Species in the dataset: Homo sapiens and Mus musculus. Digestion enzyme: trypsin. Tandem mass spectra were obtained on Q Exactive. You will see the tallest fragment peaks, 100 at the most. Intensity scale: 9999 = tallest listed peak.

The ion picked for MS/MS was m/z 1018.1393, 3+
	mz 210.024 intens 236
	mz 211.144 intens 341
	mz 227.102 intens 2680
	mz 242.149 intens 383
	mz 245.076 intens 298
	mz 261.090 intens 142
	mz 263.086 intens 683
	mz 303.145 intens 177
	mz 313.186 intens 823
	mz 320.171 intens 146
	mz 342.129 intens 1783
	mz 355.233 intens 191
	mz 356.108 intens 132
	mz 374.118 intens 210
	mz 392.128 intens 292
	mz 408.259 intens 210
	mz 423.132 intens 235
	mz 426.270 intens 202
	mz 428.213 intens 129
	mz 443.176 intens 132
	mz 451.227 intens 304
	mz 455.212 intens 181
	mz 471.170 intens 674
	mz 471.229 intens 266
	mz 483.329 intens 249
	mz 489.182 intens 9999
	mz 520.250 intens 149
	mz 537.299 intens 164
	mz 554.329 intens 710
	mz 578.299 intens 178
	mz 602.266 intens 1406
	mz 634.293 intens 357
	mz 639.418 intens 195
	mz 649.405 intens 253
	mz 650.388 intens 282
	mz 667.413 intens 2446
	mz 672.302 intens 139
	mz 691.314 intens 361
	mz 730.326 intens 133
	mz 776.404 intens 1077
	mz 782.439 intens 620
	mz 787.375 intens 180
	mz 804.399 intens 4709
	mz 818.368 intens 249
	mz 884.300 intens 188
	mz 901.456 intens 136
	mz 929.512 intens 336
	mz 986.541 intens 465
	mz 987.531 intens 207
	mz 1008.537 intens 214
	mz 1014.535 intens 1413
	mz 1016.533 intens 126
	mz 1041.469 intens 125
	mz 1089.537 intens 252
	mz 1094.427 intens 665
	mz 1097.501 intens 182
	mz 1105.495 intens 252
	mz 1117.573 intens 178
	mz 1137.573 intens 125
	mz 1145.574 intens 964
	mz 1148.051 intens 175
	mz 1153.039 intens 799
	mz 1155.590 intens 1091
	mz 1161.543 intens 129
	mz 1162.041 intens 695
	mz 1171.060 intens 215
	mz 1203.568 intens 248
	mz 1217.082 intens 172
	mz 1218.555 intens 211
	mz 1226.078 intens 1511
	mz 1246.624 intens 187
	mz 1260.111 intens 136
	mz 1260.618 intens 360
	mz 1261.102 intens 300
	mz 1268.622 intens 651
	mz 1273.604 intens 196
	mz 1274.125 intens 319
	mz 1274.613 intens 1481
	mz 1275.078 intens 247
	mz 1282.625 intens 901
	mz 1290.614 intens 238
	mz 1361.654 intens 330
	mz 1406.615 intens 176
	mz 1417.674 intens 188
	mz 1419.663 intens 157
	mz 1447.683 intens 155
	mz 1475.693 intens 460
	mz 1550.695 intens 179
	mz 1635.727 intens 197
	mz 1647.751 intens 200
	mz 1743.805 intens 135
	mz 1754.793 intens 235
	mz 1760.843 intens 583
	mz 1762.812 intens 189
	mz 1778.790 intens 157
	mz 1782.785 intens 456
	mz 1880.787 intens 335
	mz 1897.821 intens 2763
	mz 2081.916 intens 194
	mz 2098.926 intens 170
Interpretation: YREANGLPIMESNC[+57.0215]FDPSKIQLPEDE, very high
Mods: carbamidomethylation on C14
Molecular formula: C131H202N34O46S2
Matched intensity: 84%
Bonds covered: 21 of 25
Protein match: NADH dehydrogenase [ubiquinone] 1 beta subcomplex subunit 11, mitochondrial (NDUFB11, Q9NX14)
Residues: 128-153
Residues whose order the peaks leave open: Y1-R2, E3-A4, P17-S18, D25-E26
Explained peaks: 211.14 -> internal-LP; 227.10 -> internal-PE; 242.15 -> internal-IQ; 245.08 -> y2-H2O; 261.09 -> internal-ME; 263.09 -> y2; 303.15 -> b2-NH3; 313.19 -> internal-PSK; 320.17 -> b2; 342.13 -> internal-PED; 355.23 -> internal-IQL; 374.12 -> y3-H2O; 392.13 -> y3; 423.13 -> internal-C[+57.0215]FD; 426.27 -> internal-PSKI; 428.21 -> internal-DPSK; 451.23 -> b8(2+); 455.21 -> internal-LPED; 471.17 -> y4-H2O; 471.23 -> internal-REAN; 483.33 -> internal-KIQL; 489.18 -> y4; 520.25 -> b4; 554.33 -> internal-PSKIQ; 578.30 -> y10(2+); 602.27 -> y5; 634.29 -> b5; 667.41 -> internal-PSKIQL; 672.30 -> internal-PIMESN; 691.31 -> b6; 730.33 -> y6; 776.40 -> a7; 787.38 -> b7-NH3; 804.40 -> b7; 818.37 -> b14(2+); 901.46 -> b8; 986.54 -> a9; 1014.54 -> b9; 1041.47 -> b18(2+); 1105.50 -> b19(2+); 1117.57 -> a10; 1137.57 -> y10-H2O; 1145.57 -> b10; 1153.04 -> b20-H2O(2+); 1155.59 -> y10; 1162.04 -> b20(2+); 1217.08 -> b21-H2O(2+); 1226.08 -> b21(2+); 1246.62 -> a11; 1273.60 -> b22-H2O(2+); 1274.61 -> b11; 1282.63 -> b22(2+); 1361.65 -> b12; 1417.67 -> y12; 1475.69 -> b13; 1635.73 -> b14; 1754.79 -> a15; 1778.79 -> y15; 1782.79 -> b15; 1880.79 -> b16-NH3; 1897.82 -> b16; 2081.92 -> b18